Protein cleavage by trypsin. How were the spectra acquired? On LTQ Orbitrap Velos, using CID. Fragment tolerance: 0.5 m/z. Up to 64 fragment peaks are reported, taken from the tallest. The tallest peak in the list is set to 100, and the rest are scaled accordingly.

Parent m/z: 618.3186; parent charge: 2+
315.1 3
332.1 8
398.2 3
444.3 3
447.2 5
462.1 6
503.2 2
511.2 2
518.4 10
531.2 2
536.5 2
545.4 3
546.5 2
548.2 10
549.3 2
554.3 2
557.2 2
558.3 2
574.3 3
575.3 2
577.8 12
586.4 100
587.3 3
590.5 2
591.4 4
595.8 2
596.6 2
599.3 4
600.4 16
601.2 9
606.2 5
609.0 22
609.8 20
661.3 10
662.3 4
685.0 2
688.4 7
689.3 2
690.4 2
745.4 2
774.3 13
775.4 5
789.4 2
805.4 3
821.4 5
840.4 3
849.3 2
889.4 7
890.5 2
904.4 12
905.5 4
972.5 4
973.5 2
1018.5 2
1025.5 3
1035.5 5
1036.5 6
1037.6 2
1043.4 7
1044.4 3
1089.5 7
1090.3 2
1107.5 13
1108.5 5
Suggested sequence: KAM[+15.9949]DLITDNAK
Chance of being right: 0.99
Alternative assignments: none in contention
Measured neutral mass: 1234.623 Da | Residues the ladder does not order: N9-K11
Interpreted peaks: 609.0 = precursor-H2O^2 | 774.3 = y7 | 1107.5 = y10 | 904.4 = b8 | 661.3 = y6 | 548.2 = y5 | 332.1 = y3 | 889.4 = y8 | 688.4 = b6 | 1036.5 = y9 | 462.1 = b4 | 1108.5 = y10 isotope | 775.4 = y7 isotope | 447.2 = y4 | 905.5 = b8 isotope | 662.3 = y6 isotope | 315.1 = y3-NH3 | 1037.6 = y9 isotope | 557.2 = b5-H2O | 531.2 = y5-NH3 | 789.4 = b7 | 549.3 = y5 isotope | 689.3 = b6 isotope | 890.5 = y8 isotope